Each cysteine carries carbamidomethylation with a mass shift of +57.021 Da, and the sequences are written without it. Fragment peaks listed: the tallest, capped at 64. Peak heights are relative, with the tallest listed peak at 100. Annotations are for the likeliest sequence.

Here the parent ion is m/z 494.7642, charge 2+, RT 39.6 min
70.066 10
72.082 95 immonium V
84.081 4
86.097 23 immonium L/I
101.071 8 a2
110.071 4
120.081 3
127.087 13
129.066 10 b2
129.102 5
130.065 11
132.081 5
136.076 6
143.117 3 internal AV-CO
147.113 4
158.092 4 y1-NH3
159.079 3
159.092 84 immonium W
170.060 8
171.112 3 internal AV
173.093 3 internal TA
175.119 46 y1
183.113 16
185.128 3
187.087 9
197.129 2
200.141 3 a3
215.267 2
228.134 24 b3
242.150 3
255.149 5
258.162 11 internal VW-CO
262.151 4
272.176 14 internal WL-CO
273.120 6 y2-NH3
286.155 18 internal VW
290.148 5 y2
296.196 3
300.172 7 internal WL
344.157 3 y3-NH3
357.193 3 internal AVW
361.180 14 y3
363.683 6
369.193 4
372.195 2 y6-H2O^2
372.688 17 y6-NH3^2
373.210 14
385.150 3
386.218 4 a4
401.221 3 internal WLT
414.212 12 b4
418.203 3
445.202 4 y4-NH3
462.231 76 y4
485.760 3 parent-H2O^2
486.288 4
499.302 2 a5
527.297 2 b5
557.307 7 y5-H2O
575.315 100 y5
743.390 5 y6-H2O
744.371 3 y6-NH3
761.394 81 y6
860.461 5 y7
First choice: GAVWLTADR
Confidence: 0.99
Monoisotopic mass: 987.5138 Da
Share of listed intensity explained: 82%
Backbone bonds with an ion: 7 of 8
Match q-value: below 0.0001
Organism: Frankia alni
Observed mass: 987.514 Da
Residues the ladder does not order: G1-A2

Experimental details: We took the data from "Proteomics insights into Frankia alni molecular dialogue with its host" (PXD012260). This one is from Frankia alni ACN14a. Sample details: strain: ACN14a. The protease used was trypsin. The data come from Q Exactive.